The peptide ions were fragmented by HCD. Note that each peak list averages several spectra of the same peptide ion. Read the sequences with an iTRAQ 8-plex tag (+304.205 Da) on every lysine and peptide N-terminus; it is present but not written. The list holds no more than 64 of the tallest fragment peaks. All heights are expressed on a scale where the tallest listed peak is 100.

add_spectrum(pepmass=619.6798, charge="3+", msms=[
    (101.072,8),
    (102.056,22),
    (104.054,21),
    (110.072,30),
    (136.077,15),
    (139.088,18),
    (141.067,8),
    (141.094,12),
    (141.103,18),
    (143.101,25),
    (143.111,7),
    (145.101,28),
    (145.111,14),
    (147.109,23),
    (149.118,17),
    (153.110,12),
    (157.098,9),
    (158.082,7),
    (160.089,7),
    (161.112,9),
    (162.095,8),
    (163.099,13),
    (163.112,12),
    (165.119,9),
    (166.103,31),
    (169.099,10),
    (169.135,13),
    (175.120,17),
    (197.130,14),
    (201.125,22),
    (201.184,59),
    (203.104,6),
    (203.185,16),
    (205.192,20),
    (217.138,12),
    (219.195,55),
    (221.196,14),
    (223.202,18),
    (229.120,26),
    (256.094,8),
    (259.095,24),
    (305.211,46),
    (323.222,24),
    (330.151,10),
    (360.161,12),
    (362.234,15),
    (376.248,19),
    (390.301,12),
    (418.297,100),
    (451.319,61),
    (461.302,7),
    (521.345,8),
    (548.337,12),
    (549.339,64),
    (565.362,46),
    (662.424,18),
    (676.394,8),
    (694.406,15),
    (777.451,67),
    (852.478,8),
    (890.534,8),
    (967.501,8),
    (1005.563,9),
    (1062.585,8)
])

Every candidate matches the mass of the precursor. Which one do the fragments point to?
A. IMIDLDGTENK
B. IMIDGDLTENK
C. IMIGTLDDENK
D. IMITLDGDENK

Best fit: A

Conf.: confident
Matched peaks:
102.056 immonium E
104.054 immonium M
305.211 tag ion
360.161 int(MID)
390.301 a1
418.297 b1
451.319 y1
521.345 a2
548.337 y2-NH3
549.339 b2
565.362 y2
662.424 b3
676.394 y3-H2O
694.406 y3
777.451 b4
852.478 y5
890.534 b5
967.501 y6
1005.563 b6
1062.585 b7